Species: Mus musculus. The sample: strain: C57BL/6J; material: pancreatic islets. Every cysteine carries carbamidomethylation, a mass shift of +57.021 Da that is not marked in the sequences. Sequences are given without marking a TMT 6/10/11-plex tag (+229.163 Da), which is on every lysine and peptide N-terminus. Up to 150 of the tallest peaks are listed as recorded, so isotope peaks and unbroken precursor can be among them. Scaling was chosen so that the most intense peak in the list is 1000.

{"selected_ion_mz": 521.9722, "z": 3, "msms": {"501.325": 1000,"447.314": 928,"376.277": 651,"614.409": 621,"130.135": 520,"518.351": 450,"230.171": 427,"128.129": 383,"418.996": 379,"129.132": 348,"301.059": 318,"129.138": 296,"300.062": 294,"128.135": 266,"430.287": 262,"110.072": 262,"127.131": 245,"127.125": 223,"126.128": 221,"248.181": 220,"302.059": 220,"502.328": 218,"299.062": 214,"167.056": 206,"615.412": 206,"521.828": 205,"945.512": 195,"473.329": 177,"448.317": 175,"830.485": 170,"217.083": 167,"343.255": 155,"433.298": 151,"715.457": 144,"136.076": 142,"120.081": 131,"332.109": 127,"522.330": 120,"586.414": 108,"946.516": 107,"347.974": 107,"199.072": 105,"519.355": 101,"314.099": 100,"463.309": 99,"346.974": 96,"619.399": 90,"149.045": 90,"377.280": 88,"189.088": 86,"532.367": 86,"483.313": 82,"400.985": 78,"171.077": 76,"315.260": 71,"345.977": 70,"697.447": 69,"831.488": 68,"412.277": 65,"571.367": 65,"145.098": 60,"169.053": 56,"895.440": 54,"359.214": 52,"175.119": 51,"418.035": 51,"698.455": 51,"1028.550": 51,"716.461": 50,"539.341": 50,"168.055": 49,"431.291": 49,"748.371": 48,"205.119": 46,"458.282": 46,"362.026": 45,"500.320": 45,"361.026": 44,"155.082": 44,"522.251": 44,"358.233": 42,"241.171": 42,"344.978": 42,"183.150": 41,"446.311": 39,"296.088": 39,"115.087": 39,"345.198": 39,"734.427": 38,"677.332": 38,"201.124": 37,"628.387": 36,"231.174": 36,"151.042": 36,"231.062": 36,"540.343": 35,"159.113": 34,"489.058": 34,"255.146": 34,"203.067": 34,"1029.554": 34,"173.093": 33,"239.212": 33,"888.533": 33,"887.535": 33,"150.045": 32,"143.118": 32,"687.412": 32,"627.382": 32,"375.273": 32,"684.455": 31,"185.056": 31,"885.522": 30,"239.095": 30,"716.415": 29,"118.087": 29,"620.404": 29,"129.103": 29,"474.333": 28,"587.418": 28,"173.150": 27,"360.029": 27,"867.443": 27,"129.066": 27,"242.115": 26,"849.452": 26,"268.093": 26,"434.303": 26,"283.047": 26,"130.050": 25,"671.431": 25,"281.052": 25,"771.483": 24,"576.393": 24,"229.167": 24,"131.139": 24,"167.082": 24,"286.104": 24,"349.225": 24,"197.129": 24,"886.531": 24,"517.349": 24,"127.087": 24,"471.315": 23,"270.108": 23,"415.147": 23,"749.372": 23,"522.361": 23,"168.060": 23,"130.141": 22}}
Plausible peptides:
- LSAITN[+0.9840]DTAAK | 0.99
Modified residues: deamidation on N6 | Elemental formula: C62[13C]8H120N14[15N]2O23 | Backbone bonds with an ion: 10 of 10 | Organism: Mus musculus | Neutral mass: 1562.895 Da | Order not fixed by the main ion series: none
Annotation: y1 +K at 376.277; y2 +A at 447.314; y3 +A at 518.351; y4 +T at 619.399; y5 +D at 734.427; y6 +N[+0.9840] at 849.452; b1 +L at 343.255; b2 +S at 430.287; b3 +A at 501.325; b4 +I at 614.409; b5 +T at 715.457; b6 +N[+0.9840] at 830.485; b7 +D at 945.512; y5-H2O at 716.415; b2-H2O at 412.277; b3-H2O at 483.313; b5-H2O at 697.447; b8-H2O at 1028.550; a1 at 315.260; a3 at 473.329; a4 at 586.414; internal TA-CO at 145.098; internal TA-H2O at 155.082; internal TA at 173.093; internal TN[+0.9840]-CO at 189.088; internal TN[+0.9840]-H2O at 199.072; internal N[+0.9840]D-CO at 203.067; internal TN[+0.9840] at 217.083; internal N[+0.9840]D at 231.062; internal TN[+0.9840]D-H2O at 314.099; internal TN[+0.9840]D at 332.109; tag ion at 230.171; reporter ion at 126.128; reporter ion at 127.125; reporter ion at 127.131; reporter ion at 128.129; reporter ion at 128.135; reporter ion at 129.132; reporter ion at 129.138; reporter ion at 130.135; reporter ion at 130.141; reporter ion at 131.139; tag ion isotope at 231.174; y1 isotope at 377.280; b2 isotope at 431.291; y2 isotope at 448.317; a3 isotope at 474.333; b3 isotope at 502.328; y3 isotope at 519.355; a4 isotope at 587.418; b4 isotope at 615.412; y4 isotope at 620.404; b5-H2O isotope at 698.455; b5 isotope at 716.461; b6 isotope at 831.488; b7 isotope at 946.516; b8-H2O isotope at 1029.554